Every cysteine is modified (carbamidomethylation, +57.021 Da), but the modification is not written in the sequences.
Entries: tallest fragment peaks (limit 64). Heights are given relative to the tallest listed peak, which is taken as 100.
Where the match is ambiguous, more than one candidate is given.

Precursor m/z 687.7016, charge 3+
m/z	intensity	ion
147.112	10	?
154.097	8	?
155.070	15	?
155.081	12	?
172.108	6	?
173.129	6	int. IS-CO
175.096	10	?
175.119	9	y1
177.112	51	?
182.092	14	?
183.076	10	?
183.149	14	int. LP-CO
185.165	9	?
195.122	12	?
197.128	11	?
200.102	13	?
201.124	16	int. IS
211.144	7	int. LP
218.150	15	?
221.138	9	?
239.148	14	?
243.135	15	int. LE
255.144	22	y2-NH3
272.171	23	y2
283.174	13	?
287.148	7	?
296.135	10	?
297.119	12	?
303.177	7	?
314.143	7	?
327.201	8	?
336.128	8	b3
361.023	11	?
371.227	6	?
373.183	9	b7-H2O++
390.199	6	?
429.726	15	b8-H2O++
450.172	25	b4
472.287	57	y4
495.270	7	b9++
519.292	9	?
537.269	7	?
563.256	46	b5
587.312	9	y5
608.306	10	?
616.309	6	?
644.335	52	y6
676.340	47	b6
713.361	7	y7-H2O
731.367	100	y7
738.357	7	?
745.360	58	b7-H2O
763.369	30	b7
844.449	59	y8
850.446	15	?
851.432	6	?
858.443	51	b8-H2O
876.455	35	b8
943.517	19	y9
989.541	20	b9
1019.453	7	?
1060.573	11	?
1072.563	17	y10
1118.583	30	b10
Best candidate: (+26.02)-DGHNLISLLEVLSGDSLPR (confidence 80%)
Measured neutral mass: 2060.083 Da

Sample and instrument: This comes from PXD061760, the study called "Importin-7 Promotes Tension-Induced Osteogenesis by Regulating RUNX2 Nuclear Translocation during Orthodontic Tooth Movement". organism=Rattus norvegicus. Experimental condition: material: bone marrow mesenchymal stem cells (lysate); pull-down: IgG control; extract: immunoprecipitate. The proteins had been digested by trypsin. Acquired on Q Exactive. Fragments with a clear isotope pattern were recalculated as singly charged ions.